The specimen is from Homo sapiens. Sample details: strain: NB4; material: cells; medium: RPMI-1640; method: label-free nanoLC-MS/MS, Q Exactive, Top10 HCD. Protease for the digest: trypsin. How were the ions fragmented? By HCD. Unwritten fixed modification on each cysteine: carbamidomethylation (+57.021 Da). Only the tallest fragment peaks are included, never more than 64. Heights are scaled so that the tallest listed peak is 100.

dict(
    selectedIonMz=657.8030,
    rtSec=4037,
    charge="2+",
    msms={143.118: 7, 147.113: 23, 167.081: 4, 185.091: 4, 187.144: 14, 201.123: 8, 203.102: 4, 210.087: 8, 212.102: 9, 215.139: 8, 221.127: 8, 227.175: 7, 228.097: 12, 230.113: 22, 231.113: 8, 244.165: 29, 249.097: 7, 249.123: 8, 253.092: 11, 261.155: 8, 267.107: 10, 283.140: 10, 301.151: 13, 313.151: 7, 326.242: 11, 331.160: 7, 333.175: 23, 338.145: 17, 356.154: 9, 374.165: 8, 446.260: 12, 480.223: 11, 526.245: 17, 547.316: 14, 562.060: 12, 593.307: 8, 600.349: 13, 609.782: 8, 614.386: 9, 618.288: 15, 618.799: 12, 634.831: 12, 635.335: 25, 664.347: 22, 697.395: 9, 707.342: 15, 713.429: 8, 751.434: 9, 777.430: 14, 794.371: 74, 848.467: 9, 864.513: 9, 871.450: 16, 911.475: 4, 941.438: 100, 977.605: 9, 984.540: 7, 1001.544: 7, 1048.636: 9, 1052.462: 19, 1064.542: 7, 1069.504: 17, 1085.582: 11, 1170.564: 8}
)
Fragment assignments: 147.11 (y1 +K), 333.18 (y3 +GE), 446.26 (y4 +L), 547.32 (y5 +T), 707.34 (y6 +C), 794.37 (y7 +S), 941.44 (y8 +F), 1069.50 (y9 +Q), 1170.56 (y10 +T), 374.17 (b3 +(carb)-TTQ), 1052.46 (y9-NH3), 526.25 (y9-H2O++), 228.10 (b2-H2O), 356.15 (b3-H2O), 187.14 (int TL-CO), 212.10 (int TQ-H2O), 215.14 (int TL), 230.11 (int TQ), 231.11 (int TQ 13C)
Ranked matches:
- (carb)-TTQFSCTLGEK, 99%
Mods: carbamylation on the N-terminus | Calculated monoisotopic mass: 1313.5922 Da | Cleavages seen: 9 of 10